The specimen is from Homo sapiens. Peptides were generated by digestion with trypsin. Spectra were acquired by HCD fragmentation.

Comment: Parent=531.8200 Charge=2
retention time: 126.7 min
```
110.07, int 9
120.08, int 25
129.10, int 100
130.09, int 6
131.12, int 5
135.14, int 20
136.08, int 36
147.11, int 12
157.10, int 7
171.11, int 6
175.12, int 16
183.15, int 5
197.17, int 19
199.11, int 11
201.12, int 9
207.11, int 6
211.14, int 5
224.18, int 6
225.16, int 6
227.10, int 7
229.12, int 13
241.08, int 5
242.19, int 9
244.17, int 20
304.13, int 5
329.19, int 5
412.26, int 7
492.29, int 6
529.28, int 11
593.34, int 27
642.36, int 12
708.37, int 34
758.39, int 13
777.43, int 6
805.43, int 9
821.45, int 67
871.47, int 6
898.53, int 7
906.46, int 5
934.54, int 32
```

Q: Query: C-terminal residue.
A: R (arginine).

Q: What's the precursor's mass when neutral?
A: It comes to 1061.625 Da, via (m/z − 1.00728) × 2.

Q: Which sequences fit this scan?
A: KLIDTFGIR
Probability correct: 99%

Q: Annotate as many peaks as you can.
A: 120.08 -> imm F, 175.12 -> y1, 224.18 -> b2-H2O, 225.16 -> b2-NH3, 242.19 -> b2, 492.29 -> y4, 593.34 -> y5, 708.37 -> y6, 821.45 -> y7, 934.54 -> y8

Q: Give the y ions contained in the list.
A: y1, y4, y5, y6, y7 and y8.

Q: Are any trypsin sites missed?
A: 1, namely after K1.

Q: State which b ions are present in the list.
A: b2.

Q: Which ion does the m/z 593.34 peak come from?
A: m/z 593.34 = y5; the last 5 residues (TFGIR), charge 1+.